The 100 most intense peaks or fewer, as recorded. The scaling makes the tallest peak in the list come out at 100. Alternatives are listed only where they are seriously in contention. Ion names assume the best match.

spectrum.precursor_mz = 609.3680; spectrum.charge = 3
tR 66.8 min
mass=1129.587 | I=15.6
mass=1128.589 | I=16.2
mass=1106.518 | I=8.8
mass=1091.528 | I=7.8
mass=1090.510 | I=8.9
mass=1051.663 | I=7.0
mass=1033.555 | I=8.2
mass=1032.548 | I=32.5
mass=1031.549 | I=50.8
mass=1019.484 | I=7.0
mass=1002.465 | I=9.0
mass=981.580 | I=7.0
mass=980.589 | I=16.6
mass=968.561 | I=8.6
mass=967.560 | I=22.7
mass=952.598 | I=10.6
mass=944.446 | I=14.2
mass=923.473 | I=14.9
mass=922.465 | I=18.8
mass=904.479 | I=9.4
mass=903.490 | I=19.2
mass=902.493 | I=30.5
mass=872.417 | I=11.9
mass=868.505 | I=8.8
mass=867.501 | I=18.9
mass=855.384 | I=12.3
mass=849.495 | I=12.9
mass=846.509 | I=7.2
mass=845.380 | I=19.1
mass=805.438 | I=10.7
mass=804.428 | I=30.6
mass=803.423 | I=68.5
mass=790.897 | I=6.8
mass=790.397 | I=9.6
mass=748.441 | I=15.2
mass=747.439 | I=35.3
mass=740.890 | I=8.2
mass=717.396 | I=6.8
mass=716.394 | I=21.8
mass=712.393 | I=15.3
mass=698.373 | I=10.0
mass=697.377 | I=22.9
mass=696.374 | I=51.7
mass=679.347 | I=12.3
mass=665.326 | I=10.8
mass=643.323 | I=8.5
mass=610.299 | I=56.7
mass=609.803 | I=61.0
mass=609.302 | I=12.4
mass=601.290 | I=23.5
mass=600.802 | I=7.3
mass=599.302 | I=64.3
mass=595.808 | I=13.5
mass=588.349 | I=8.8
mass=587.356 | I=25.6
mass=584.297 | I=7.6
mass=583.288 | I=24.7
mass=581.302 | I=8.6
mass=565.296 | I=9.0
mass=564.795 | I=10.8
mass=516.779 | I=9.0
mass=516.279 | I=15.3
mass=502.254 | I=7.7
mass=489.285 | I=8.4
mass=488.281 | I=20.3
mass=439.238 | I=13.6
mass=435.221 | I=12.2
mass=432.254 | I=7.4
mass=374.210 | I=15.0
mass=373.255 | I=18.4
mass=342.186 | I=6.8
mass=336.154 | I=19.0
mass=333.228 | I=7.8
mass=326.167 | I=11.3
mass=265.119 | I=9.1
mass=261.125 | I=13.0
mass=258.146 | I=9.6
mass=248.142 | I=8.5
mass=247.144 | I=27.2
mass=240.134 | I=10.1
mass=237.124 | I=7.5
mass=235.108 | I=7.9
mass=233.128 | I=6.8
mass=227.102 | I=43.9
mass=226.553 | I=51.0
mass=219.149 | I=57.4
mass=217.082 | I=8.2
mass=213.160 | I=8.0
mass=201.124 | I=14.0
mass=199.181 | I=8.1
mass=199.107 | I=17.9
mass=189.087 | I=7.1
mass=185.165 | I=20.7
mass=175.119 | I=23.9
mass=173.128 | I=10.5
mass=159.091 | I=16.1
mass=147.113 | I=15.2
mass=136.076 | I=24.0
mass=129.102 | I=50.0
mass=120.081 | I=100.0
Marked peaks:
129.102: y(1)-H2O
136.076: Imm-Y
147.113: y(1)
185.165: a(2)
213.160: b(2)
258.146: y(2)-NH3
747.439: y(6)
748.441: y(6) isotope
846.509: y(7)
849.495: b(8)-H2O
867.501: b(8)
868.505: b(8) isotope
952.598: a(9)
980.589: b(9)
Candidate: VIRQPVSSIVPYIVQK
Est. probability: 90%
Modifications: none; Molecular formula: C85H144N22O22; Monoisotopic mass: 1825.0826 Da; Backbone bonds with an ion: 5 of 15; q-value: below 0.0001; Protein's organism: Fervidobacterium pennivorans; Precursor neutral mass: 1825.082 Da; Residues the ladder does not order: V1-I2, R3-S8, P11-Q15

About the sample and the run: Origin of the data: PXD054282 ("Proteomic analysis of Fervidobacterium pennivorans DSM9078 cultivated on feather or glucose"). The sample is from Fervidobacterium pennivorans DSM 9078. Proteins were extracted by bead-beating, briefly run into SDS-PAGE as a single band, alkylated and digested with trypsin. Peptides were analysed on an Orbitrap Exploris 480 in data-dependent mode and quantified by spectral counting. Sample conditions: strain: DSM 9078; genome: CP003260. Peptides were generated by digestion with trypsin. Spectra from Orbitrap Exploris 480.